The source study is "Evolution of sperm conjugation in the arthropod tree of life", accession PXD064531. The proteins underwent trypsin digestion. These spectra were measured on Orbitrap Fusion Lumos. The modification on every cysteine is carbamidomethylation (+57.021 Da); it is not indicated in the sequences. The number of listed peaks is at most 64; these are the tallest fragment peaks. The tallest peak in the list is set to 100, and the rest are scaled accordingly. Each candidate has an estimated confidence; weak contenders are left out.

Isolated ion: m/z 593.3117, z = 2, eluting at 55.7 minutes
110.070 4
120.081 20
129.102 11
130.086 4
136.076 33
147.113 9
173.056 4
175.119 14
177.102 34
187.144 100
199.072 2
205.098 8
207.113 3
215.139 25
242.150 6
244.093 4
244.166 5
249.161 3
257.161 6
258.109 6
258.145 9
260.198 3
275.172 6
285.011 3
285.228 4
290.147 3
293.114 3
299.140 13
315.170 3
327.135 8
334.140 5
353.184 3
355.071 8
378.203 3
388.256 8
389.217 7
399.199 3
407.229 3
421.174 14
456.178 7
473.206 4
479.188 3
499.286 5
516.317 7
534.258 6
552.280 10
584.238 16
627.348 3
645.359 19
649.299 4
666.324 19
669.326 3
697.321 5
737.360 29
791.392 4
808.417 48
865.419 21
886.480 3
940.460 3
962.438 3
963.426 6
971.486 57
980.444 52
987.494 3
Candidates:
- TLYYEQIQK (prob. 99%)
Matched intensity: 58%; Bond coverage: 7 of 8; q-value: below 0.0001; Observed mass: 1184.609 Da
Ion assignments: 147.113 = y1, 275.172 = y2, 388.256 = y3, 516.317 = y4, 645.359 = y5, 808.417 = y6, 971.486 = y7, 215.139 = b2, 378.203 = b3, 129.102 = y1-H2O, 130.086 = y1-NH3, 257.161 = y2-H2O, 258.145 = y2-NH3, 499.286 = y4-NH3, 627.348 = y5-H2O, 791.392 = y6-NH3, 187.144 = a2, 242.150 = internal QI, 258.109 = internal EQ, 293.114 = internal YE, 299.140 = internal YY-CO, 327.135 = internal YY, 421.174 = internal YEQ, 456.178 = internal YYE, 534.258 = internal YEQI, 584.238 = internal YYEQ, 136.076 = Y immonium